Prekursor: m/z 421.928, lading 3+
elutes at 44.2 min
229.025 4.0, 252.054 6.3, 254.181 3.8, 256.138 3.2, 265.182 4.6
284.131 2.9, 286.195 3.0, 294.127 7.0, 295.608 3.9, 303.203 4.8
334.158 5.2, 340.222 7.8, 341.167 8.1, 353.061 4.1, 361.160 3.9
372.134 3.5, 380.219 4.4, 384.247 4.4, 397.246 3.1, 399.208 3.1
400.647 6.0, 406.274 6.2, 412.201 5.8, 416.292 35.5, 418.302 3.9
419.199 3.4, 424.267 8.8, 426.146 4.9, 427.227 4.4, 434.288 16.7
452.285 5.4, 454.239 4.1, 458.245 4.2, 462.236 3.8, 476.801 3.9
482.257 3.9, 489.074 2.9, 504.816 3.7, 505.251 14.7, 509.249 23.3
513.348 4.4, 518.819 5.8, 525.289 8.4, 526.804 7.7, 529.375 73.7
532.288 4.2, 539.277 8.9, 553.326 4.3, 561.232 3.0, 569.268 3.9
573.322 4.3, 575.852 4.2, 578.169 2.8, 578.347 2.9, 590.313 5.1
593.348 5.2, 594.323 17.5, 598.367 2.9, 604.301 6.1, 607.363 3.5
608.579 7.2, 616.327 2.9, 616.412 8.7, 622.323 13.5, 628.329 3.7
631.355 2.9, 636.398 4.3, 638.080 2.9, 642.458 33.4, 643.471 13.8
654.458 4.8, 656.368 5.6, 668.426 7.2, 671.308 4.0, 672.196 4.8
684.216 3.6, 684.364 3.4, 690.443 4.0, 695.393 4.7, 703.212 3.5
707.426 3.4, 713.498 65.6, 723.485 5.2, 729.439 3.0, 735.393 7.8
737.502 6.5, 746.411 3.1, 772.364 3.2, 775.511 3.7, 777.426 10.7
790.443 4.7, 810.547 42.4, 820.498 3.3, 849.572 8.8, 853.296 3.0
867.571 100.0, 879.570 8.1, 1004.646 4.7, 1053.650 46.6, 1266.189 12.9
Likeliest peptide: LPWGPALLIKR (prob. 0.90)
Modifications: none; Theoretical neutral mass: 1262.7863 Da; Intensity explained: 53%; Bond coverage: 8 of 10; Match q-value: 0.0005; Protein: Sterile alpha motif domain-containing protein 9-like (SAMD9L, Q8IVG5); Residues whose order the peaks leave open: I9-R11
Ions assigned:
256.138  int(PW-CO)
284.131  int(PW)
416.292  y3+
434.288  y8++
454.239  b4+
509.249  int(PWGPA)
518.819  y9-NH3++
529.375  y4+
575.852  y10++
622.323  b6+
642.458  y5+
643.471  y5+ isotope
713.498  y6+
810.547  y7+
867.571  y8+
1053.650  y9+

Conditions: Derived from Homo sapiens. Sample conditions: material: pleural effusion cells; clinical group: epithelioid malignant pleural mesothelioma; extract: HLA class I peptides (W6/32 immunoprecipitation). Measurement was carried out with no protease digestion. The spectra were recorded on Bruker Daltonics timsTOF series.